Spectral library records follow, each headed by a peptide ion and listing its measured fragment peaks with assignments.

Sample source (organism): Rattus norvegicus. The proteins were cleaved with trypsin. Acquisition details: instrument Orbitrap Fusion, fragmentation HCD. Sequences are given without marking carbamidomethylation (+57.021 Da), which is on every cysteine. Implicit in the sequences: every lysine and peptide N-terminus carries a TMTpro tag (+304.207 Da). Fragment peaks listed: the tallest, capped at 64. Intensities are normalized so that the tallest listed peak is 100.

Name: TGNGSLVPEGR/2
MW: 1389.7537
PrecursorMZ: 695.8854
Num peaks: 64
157.109 4 y1-H2O
158.093 9 y1-NH3
172.108 9
175.119 31 y1
179.170 4
198.087 5
199.108 14 int PE-CO
212.501 29
212.507 5
215.114 7 y2-NH3
227.103 20 int PE
230.170 16
232.141 100 y2
232.177 4
233.181 8
248.194 4
255.145 4
284.125 7 int PEG
301.151 9
301.557 4
305.215 13 intact tag
311.136 4
362.237 5
394.172 5
398.203 15
406.263 18 b1
412.183 4
423.199 6
440.226 5 y4-H2O
441.210 27 y4-NH3
451.321 6
458.236 54 y4
463.285 4 b2
557.305 12 y5
577.328 6 b3
634.348 5 b4
663.363 4
670.389 8 y6
687.374 6 parent-NH3²⁺
693.385 7 a5
703.369 12 b5-H2O
721.381 32 b5
729.369 5
757.420 8 y7
806.471 12 a6
814.443 11 y8
816.455 11 b6-H2O
834.465 41 b6
905.538 5 a7
911.458 4 y9-NH3
933.534 21 b7
958.471 4
985.508 13 y10
1086.555 7
1161.599 7
1212.609 11
1213.604 15
1217.628 10
1218.624 18
1229.626 32
1230.627 67
1233.635 16
1234.645 27
1235.645 79
P(correct): 0.99

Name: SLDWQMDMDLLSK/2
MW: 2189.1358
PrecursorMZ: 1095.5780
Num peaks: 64
120.081 6
136.076 4
138.055 7
159.092 6 W immonium
167.081 3
175.119 3
178.166 3
179.170 3
204.087 3
219.080 5 int MD-CO
230.171 25
232.177 6
233.181 12
247.075 3 int MD
248.194 4
298.119 4
305.215 27 intact tag
315.145 6 int WQ
323.225 3
362.102 8 int DMD
362.236 3
364.251 9 a1
374.236 5
388.288 10
391.243 3
392.247 42 b1
413.149 3
418.299 5
430.173 3 int DWQ
451.304 3
451.320 45 y1
475.186 5 int DMDL
477.336 9 a2
487.320 6 b2-H2O
493.143 4 int MDMD
505.331 18 b2
520.341 3 y2-H2O
522.357 3
538.331 4
538.353 52 y2
548.374 4
564.405 3
604.173 4
620.358 100 b3
651.437 19 y3
661.456 3
723.188 7
764.521 21 y4
778.441 8 a4
806.436 17 b4
823.463 6
879.547 5 y5
906.499 6 a5
934.497 29 b5
1010.590 12 y6
1019.076 3
1051.608 3
1065.537 7 b6
1180.564 18 b7
1204.646 3
1256.653 7 y8
1426.632 20 b9
1475.705 3
1539.707 6 b10
P(correct): 0.99

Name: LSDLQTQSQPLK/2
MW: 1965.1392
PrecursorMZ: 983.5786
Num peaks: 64
138.055 2
173.150 2
179.170 3
212.103 3 int QT-H2O
216.098 2 int QS
230.114 3 int QT
230.170 21
232.177 4
233.180 8
248.194 3
301.555 2
304.230 4
305.214 28 intact tag
323.225 2
388.287 8
390.303 25 a1
418.298 48 b1
432.293 4
451.320 79 y1
477.336 2 a2
487.320 2 b2-H2O
501.322 2
505.331 15 b2
548.373 4
564.404 8 y2
574.387 3
602.347 3 b3-H2O
619.354 3
620.357 81 b3
643.446 2 y3-H2O
660.454 3
661.457 100 y3
705.446 6 a4
721.612 2
733.441 25 b4
750.468 7
771.505 5 y4-H2O
772.486 11 y4-NH3
789.516 2 y4
833.502 5 a5
858.535 2 y5-H2O
861.500 30 b5
876.546 12 y5
918.560 2
934.552 3 a6
944.537 5 b6-H2O
962.549 7 b6
979.574 5
987.578 5 y6-NH3
1004.604 3 y6
1072.595 8 b7-H2O
1090.606 12 b7
1105.649 3 y7
1159.624 5 b8-H2O
1176.649 3
1177.637 6 b8
1194.663 7
1216.686 2 y8-NH3
1287.685 8 b9-H2O
1305.696 10 b9
1805.000 2
1806.007 4
1810.017 3
1811.022 4
P(correct): 0.99

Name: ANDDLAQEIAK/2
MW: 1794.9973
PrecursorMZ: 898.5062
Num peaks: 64
173.150 3
179.170 3
200.103 4 int AQ
230.077 2 int ND
230.170 25
232.177 6
233.180 13
240.098 2 int QE-H2O
258.108 5 int QE
304.230 2
305.214 25 intact tag
329.145 4 int AQE
345.104 4 int NDD
348.256 16 a1
371.192 2 int QEI
376.251 32 b1
388.288 9
442.229 3 int LAQE
450.316 2
451.320 64 y1
462.299 3 a2
490.294 14 b2
507.321 3
522.357 56 y2
529.226 3
605.321 37 b3
622.348 2
635.441 24 y3
702.339 3 b4-H2O
703.320 3 b4-NH3
719.346 3
720.348 100 b4
746.473 5 y4-H2O
764.484 15 y4
805.438 6 a5
833.432 40 b5
874.531 4 y5-H2O
875.515 8 y5-NH3
876.475 4 a6
886.460 2 b6-H2O
892.543 9 y5
904.469 35 b6
921.497 7
963.579 12 y6
1004.534 4 a7
1032.528 24 b7
1076.663 8 y7
1117.585 2
1133.576 4 a8
1143.560 3 b8-H2O
1144.546 4 b8-NH3
1161.570 33 b8
1191.691 5 y8
1274.655 13 b9
1345.691 6 b10
1491.798 2
1618.846 2
1623.867 3
1634.868 4
1635.869 8
1638.877 2
1639.884 6
1640.887 8
1641.886 9
P(correct): 0.99

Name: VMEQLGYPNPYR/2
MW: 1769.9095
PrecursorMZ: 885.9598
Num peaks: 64
136.076 22 Y immonium
158.093 10 y1-NH3
167.082 9
175.119 29 y1
195.077 6
212.103 20 int PN
230.171 29
233.129 27 int YP-CO
255.145 6
258.109 5 int EQ
261.124 17 int YP
278.150 14
301.556 13
304.230 5
305.215 47 intact tag
321.155 7 y2-NH3
323.225 7
362.236 6
375.203 16
376.288 45 a1
388.288 8
389.150 10 int MEQ
404.283 71 b1
418.209 50 y3-NH3
434.258 6
435.236 24 y3
451.321 17
461.305 10
532.252 20 y4-NH3
535.324 25 b2
538.354 5
574.389 9
629.304 23 y5-NH3
646.331 41 y5
664.367 25 b3
681.391 11
703.431 7
721.194 10
764.427 5 a4
792.366 6 y6-NH3
792.426 34 b4
809.393 10 y6
849.388 5 y7-NH3
866.416 21 y7
905.508 12 b5
962.531 24 b6
979.502 15 y8
1089.546 7
1090.533 10 y9-NH3
1097.599 15 a7
1107.558 24 y9
1125.591 15 b7
1236.599 12 y10
1367.640 35 y11
1466.710 11
1523.727 7
1541.749 12
1595.768 8
1596.767 29
1609.781 17
1610.781 32
1612.792 48
1613.795 66
1614.793 100
P(correct): 0.99